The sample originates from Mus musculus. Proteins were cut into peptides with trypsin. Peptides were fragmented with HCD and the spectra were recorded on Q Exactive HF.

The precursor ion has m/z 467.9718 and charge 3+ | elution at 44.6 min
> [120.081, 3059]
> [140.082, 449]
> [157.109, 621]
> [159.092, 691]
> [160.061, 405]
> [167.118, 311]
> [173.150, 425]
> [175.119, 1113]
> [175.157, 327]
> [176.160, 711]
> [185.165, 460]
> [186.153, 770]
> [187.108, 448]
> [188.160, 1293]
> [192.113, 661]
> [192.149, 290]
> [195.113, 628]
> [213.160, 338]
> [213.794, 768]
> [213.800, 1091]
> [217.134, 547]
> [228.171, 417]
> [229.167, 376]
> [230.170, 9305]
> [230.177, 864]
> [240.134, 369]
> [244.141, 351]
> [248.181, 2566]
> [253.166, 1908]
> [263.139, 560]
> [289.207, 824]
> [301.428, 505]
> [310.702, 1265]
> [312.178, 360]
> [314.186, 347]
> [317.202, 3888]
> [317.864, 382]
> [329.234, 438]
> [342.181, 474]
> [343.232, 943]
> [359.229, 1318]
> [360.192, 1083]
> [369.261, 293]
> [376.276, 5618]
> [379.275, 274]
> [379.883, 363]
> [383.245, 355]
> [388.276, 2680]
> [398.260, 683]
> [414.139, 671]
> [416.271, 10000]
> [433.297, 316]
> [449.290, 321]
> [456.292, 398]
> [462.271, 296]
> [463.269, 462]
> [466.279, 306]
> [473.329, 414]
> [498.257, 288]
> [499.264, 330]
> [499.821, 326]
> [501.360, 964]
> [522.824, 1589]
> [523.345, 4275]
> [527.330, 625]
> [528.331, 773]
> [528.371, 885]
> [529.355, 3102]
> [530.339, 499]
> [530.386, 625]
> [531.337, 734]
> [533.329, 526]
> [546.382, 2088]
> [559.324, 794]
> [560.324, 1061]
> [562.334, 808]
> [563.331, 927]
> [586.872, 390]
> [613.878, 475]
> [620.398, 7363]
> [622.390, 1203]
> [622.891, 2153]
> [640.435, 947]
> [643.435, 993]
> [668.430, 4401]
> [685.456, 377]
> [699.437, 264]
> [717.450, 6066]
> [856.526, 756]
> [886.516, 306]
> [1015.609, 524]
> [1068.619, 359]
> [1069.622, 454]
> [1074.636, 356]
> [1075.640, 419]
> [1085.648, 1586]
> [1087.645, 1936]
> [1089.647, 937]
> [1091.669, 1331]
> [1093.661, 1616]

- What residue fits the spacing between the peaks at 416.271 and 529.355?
  The peaks are 113.084 apart, matching leucine or isoleucine (L/I) with residue mass 113.084.

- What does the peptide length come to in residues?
  The peptide is 8 residues long.

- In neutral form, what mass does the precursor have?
  M = (m/z − 1.00728) × 3 = 1400.894 Da.

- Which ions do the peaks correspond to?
    376.276 y1+ +K(tmt)
  523.345 y2+ +F
  620.398 y3+ +P
  310.702 y3++
  717.450 y4+ +P
  359.229 y4++
  317.202 b1+ +(tmt)-S
  416.271 b2+ +V
  529.355 b3+ +I
  685.456 b4+ +R
  343.232 b4++
  699.437 y4-H2O+
  856.526 y5-NH3+
  398.260 b2-H2O+
  668.430 b4-NH3+
  383.245 b5-NH3++
  289.207 a1+
  388.276 a2+
  501.360 a3+
  167.118 int. PP-CO
  185.165 int. VI-CO
  195.113 int. PP
  213.160 int. VI
  342.181 int. PPF
  369.261 int. VIR
  120.081 immonium F
  230.170 tag ion

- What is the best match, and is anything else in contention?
  (tmt)-SVIRPPFK(tmt) [firm, 99%]

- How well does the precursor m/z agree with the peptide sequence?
  The calculated m/z comes out at 467.9709, for an error of +1.9 ppm.

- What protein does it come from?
  Dynactin subunit 5 (Dctn5, Q9QZB9), residues 67 to 74.

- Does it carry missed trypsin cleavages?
  Zero missed sites.

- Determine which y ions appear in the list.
  y1, y2, y3 and y4.